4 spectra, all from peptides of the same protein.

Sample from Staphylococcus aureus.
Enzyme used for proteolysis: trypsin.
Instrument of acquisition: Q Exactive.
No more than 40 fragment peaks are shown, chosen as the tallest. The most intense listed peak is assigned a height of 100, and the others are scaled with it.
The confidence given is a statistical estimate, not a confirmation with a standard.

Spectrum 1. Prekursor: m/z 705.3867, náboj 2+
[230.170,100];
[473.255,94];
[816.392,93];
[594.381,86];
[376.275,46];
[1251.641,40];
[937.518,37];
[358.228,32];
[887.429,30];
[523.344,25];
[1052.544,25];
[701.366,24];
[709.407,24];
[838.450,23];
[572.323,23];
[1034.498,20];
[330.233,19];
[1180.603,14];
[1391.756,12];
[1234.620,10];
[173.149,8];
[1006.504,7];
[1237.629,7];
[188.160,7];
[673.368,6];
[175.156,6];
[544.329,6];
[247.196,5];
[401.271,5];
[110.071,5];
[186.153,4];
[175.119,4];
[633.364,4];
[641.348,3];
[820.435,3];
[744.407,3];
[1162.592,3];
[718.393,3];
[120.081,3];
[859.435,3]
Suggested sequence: (tmt)-QDVEDAFK(tmt)
Confidence: firm, 99%
Fragment matches: 376.275 y1, 523.344 y2, 594.381 y3, 709.407 y4, 838.450 y5, 937.518 y6, 1052.544 y7, 358.228 b1, 473.255 b2, 572.323 b3, 701.366 b4, 816.392 b5, 887.429 b6, 1034.498 b7, 820.435 y5-H2O, 330.233 a1, 544.329 a3, 673.368 a4, 859.435 a6, 1006.504 a7, 120.081 imm F, 230.170 whole tag

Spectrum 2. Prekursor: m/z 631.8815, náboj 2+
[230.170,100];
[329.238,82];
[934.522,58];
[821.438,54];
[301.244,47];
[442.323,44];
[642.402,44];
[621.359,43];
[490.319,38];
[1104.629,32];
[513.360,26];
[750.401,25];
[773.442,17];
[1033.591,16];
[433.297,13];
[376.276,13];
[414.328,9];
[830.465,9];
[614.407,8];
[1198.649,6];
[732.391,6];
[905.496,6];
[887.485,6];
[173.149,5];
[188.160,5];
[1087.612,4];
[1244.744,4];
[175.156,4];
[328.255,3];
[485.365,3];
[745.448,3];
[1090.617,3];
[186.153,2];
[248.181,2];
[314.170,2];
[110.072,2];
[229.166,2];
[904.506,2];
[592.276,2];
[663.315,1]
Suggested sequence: (tmt)-VIAEMGGK(tmt)
Confidence: firm, 99%
Fragment matches: 376.276 y1, 433.297 y2, 490.319 y3, 621.359 y4, 750.401 y5, 821.438 y6, 934.522 y7, 329.238 b1, 442.323 b2, 513.360 b3, 642.402 b4, 773.442 b5, 830.465 b6, 887.485 b7, 732.391 y5-H2O, 301.244 a1, 414.328 a2, 485.365 a3, 614.407 a4, 745.448 a5, 314.170 internal IAE, 230.170 whole tag

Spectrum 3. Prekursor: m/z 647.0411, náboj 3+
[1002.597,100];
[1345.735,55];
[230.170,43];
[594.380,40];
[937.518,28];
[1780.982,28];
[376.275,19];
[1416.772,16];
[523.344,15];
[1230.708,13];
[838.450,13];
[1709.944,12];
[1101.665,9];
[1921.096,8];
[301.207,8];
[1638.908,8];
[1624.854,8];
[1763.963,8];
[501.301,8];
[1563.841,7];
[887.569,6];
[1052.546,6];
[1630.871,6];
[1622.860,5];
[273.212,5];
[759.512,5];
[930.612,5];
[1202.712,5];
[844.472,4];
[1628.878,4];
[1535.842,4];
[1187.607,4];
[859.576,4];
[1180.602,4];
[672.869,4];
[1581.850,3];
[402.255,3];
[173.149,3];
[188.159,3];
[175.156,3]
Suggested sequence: (tmt)-ATK(tmt)QDVEDAFK(tmt)
Confidence: firm, 99%
Fragment matches: 376.275 y1, 523.344 y2, 594.380 y3, 838.450 y5, 937.518 y6, 1052.546 y7, 1180.602 y8, 1638.908 y10, 301.207 b1, 402.255 b2, 759.512 b3, 887.569 b4, 1002.597 b5, 1101.665 b6, 1230.708 b7, 1345.735 b8, 1416.772 b9, 1563.841 b10, 273.212 a1, 859.576 a4, 1202.712 a7, 1535.842 a10, 230.170 whole tag

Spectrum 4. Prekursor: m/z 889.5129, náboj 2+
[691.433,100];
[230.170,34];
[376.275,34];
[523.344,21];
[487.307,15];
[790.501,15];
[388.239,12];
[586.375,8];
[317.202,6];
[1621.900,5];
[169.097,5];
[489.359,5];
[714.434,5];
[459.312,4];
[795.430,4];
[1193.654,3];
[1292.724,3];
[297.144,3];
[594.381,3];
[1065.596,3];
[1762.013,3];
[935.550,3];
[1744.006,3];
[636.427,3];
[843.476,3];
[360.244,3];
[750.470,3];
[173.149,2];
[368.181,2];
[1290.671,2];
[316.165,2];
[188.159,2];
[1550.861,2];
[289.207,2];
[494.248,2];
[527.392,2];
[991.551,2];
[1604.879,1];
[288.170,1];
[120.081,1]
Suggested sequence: (tmt)-SAVVQEGQNFLK(tmt)
Confidence: firm, 99%
Fragment matches: 376.275 y1, 489.359 y2, 636.427 y3, 750.470 y4, 935.550 y6, 317.202 b1, 388.239 b2, 487.307 b3, 586.375 b4, 714.434 b5, 843.476 b6, 289.207 a1, 360.244 a2, 459.312 a3, 120.081 imm F, 230.170 whole tag

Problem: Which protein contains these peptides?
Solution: 1-pyrroline-5-carboxylate dehydrogenase (rocA, P63939).

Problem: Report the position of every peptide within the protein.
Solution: ATKQDVEDAFK (70-80), QDVEDAFK (73-80), SAVVQEGQNFLK (270-281), VIAEMGGK (283-290).

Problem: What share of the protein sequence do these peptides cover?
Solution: The coverage comes to 31 of 514 residues, or 6%.